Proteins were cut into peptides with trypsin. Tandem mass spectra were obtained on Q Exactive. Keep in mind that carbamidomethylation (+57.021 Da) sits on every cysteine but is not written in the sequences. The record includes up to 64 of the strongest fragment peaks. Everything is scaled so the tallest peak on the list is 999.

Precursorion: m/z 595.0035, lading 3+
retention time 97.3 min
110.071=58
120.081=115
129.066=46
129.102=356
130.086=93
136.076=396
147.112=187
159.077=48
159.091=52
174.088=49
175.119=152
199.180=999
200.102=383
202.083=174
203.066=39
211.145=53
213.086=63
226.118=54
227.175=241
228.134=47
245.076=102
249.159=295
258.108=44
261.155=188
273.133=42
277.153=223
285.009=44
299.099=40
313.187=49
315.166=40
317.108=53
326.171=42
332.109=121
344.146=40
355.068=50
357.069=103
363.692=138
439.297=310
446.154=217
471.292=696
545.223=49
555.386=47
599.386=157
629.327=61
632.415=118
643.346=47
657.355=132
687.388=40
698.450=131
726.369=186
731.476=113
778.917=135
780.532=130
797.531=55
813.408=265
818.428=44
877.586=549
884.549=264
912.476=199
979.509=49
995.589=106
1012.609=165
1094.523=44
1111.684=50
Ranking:
- IINSDEVQSVVKPLNK, probability 50%
- LINSDEVQSVVKPINK, probability 50%
These differ only by I and L, which have the same mass.
Neutral mass: 1781.989 Da
Assigned peaks for the leading candidate:
ion	m/z
y1	147.112
y2	261.155
y4	471.292
y5	599.386
y6	698.450
y7	797.531
y8	884.549
y9	1012.609
y10	1111.684
y14²⁺	778.917
b2	227.175
y1-H2O	129.102
y1-NH3	130.086
y9-NH3	995.589
a2	199.180
internal NSD-H2O	299.099
internal INS	315.166
internal NSD	317.108
internal SDE	332.109
internal DEV	344.146
internal NSDE	446.154